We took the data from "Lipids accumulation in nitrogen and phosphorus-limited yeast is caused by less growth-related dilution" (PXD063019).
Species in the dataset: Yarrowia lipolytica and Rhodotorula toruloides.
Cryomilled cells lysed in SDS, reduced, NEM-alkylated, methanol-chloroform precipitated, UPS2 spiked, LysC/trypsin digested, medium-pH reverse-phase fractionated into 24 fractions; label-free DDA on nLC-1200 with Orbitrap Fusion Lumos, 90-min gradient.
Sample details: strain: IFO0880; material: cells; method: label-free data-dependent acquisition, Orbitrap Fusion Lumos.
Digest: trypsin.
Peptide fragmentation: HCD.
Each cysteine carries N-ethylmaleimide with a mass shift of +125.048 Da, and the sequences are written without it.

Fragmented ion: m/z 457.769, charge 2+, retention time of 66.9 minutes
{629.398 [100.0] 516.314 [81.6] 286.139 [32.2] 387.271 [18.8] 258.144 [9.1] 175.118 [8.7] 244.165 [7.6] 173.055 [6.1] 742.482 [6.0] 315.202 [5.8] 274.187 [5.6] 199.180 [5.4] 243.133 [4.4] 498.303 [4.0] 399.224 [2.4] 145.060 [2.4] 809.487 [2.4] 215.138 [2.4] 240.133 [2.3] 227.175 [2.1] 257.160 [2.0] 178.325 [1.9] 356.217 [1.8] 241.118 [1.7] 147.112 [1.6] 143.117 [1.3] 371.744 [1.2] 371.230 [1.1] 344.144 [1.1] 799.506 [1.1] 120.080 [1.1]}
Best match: DGLIELVR (confidence 99%)
Modified residues: none | Elemental formula: C40H71N11O13 | Calculated monoisotopic mass: 913.5233 Da | Explained intensity: 94% | Cleavages seen: 7 of 7 | Neutral mass: 913.523 Da | Order not fixed by the main ion series: none
Matched peaks:
175.118  y1
274.187  y2
387.271  y3
516.314  y4
629.398  y5
315.202  y5++
742.482  y6
371.744  y6++
799.506  y7
173.055  b2
286.139  b3
399.224  b4
257.160  y2-NH3
498.303  y4-H2O
145.060  a2
258.144  a3
371.230  a4
199.180  int LI-CO
215.138  int IE-CO
227.175  int LI
243.133  int IE
356.217  int LIE